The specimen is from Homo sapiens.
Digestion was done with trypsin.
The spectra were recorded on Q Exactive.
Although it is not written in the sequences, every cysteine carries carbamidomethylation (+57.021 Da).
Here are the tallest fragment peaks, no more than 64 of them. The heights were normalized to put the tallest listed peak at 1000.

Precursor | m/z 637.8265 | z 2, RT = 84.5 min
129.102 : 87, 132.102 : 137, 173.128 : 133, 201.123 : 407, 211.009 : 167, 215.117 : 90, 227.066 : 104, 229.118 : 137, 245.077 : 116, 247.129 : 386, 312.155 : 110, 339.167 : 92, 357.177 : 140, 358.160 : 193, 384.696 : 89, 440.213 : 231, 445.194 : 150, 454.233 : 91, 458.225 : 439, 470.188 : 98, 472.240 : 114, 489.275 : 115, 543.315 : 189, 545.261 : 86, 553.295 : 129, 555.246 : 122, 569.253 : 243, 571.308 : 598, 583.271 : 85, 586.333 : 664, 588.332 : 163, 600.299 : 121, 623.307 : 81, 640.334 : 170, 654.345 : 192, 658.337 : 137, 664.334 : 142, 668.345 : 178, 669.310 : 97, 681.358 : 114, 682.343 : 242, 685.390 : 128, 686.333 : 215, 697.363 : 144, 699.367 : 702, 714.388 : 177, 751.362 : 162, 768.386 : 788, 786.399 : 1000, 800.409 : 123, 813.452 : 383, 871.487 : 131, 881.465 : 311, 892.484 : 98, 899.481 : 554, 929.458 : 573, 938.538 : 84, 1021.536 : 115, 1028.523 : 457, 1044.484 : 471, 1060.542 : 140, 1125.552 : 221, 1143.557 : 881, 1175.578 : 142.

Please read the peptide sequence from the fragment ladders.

Precursor m/z 637.8265, charge 2+, neutral mass 1273.638 Da.

The y-ion series, read from the C-terminus, with a start of 19.018 (water plus a proton):
y1 132.102: +113.084 = L/I
y2 247.129: +115.027 = D
y? 1060.542: +813.413 = an open gap
y? 1175.578: +115.036 = D
Remainder from the last y ion to MH+: 99.07 = V

b ladder (N-terminus first), start = proton (1.007):
b? 458.225: +457.218 = an open gap
b? 571.308: +113.083 = L/I
b? 699.367: +128.059 = Q
b? 786.399: +87.032 = S
b? 899.481: +113.082 = L/I
b? 1028.523: +129.042 = E
b? 1143.557: +115.034 = D
Remainder from the last b ion to MH+ minus water: 113.08 = L/I

Joining the ladders at b 458.225 and y 1060.542: 243.11 = possibly D + K, or G + W, or R + S (order not shown)

These steps get as far as VD<gap 243.11>LQSLEDL, leaving the gaps open. Any L could be I.

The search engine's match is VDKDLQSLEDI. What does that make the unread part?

KD accounts for the 243.11 gap (calc. 243.122).
The peptide's calculated mass is 1273.640 Da.

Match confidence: confident, 99%
Fragment annotation: 132.102: y1, 247.129: y2, 1060.542: y9, 1175.578: y10, 458.225: b4, 571.308: b5, 699.367: b6, 786.399: b7, 899.481: b8, 1028.523: b9, 1143.557: b10, 229.118: y2-H2O, 358.160: y3-H2O, 686.333: y6-H2O, 800.409: y7-NH3, 440.213: b4-H2O, 553.295: b5-H2O, 681.358: b6-H2O, 682.343: b6-NH3, 768.386: b7-H2O, 384.696: b7-H2O++, 881.465: b8-H2O, 543.315: a5, 871.487: a8, 173.128: int(SL-CO), 201.123: int(SL), 227.066: int(ED-H2O), 245.077: int(ED), 357.177: int(DLQ), 445.194: int(SLED), 472.240: int(DKDL)